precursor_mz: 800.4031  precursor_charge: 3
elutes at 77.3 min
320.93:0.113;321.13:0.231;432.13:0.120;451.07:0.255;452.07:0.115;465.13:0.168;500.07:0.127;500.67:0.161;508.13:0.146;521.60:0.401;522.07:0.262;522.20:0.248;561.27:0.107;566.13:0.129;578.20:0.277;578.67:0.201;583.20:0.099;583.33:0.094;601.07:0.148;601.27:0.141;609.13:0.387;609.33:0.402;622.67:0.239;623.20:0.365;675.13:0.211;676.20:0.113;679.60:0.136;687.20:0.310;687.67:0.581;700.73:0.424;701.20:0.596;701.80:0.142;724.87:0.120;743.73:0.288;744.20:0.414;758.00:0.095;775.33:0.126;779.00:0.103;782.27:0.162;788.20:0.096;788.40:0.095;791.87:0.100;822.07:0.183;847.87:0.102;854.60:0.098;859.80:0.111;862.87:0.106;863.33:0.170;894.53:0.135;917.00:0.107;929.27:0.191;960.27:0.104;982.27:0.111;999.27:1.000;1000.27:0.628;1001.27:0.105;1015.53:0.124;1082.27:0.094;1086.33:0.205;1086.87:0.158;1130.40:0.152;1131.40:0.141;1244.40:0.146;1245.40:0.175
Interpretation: (tmtpro)-NAFYEILNMPNLNEEQR (confident)
Theoretical neutral mass: 2398.1912 Da
Explained intensity: 39%
Backbone bonds with an ion: 9 of 16
Source protein: Immunoglobulin G-binding protein A (spa, P38507)
Position in protein: 164-180
Species: Staphylococcus aureus
Termini: one end was not made by the enzyme
Order not shown by the fragments: N1-E5, P10-N11, E15-R17
Matched peaks:
* 432.13 = y3
* 500.07 = y8++
* 521.60 = b6++
* 561.27 = y4
* 566.13 = y9++
* 609.33 = a3
* 623.20 = y10++
* 675.13 = y5
* 676.20 = y5 13C
* 679.60 = y11++
* 701.20 = b9++
* 782.27 = b4-H2O
* 788.20 = y6
* 862.87 = b12++
* 929.27 = b5
* 999.27 = y8
* 1000.27 = y8 13C
* 1130.40 = y9
* 1244.40 = y10

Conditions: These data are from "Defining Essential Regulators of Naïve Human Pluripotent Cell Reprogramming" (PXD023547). Origin (species): Homo sapiens. The digest was prepared with trypsin. How were the spectra acquired? On Orbitrap Fusion Lumos, using CID. MS2 resolution: low (0.5 m/z tolerance).